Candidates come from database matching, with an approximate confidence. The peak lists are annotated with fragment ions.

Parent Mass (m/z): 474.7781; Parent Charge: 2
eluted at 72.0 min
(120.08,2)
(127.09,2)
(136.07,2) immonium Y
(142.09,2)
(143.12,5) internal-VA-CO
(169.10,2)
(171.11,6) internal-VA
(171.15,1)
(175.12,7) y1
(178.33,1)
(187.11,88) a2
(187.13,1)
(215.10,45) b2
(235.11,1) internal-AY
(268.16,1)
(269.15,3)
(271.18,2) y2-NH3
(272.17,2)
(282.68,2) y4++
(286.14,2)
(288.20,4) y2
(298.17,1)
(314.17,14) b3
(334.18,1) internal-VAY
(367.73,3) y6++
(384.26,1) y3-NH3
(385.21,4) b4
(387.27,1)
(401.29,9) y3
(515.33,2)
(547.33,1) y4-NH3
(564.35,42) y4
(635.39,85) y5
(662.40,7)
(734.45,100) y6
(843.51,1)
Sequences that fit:
  DVVAYLLR [0.99]
PTMs: none | Elemental formula: C44H73N11O12 | Mass error: -2.5 ppm | Matched intensity: 93%

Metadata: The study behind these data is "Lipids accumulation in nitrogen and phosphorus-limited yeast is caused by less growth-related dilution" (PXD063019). The study's record names Yarrowia lipolytica and Rhodotorula toruloides. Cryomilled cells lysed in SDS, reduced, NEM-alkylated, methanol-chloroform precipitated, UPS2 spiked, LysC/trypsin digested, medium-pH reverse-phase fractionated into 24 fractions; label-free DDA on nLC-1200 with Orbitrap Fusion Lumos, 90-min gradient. Recorded for this sample: strain: IFO0880; material: cells; method: label-free data-dependent acquisition, Orbitrap Fusion Lumos. Enzymatic digestion was performed using trypsin. Fragmentation by HCD.